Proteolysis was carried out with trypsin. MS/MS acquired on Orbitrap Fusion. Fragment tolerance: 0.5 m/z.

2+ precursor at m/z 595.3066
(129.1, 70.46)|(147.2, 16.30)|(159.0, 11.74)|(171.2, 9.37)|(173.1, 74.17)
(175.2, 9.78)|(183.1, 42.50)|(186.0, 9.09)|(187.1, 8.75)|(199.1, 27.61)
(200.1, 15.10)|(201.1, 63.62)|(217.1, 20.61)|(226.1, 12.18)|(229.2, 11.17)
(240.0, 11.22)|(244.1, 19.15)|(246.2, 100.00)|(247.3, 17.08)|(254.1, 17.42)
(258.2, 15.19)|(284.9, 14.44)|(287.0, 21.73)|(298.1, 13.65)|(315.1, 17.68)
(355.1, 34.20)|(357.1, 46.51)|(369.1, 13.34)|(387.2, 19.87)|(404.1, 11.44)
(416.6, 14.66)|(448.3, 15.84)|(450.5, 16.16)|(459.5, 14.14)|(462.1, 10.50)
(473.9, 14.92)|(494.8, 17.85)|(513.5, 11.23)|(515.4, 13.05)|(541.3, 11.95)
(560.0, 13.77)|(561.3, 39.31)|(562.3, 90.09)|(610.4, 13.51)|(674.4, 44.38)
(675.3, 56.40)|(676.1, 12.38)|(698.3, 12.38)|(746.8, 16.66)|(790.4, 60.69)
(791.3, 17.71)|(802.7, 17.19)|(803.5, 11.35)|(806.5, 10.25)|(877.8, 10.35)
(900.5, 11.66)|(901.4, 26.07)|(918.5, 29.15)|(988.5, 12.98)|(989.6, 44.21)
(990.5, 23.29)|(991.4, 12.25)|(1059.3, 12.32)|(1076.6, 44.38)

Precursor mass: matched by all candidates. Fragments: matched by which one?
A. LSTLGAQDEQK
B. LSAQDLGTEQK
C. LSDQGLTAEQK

B = LSAQDLGTEQK. Number of matched b and y ions: 6 for A, 12 for B and 7 for C.

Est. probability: 0.99
What each peak is: 147.2 y1 | 404.1 y3 | 562.3 y5 | 675.3 y6 | 790.4 y7 | 918.5 y8 | 989.6 y9 | 1076.6 y10 | 201.1 b2 | 515.4 b5 | 129.1 y1-H2O | 258.2 y2-NH3 | 183.1 b2-H2O | 254.1 b3-H2O | 610.4 b6-H2O | 173.1 a2 | 244.1 a3 | 791.3 y7+i | 990.5 y9+i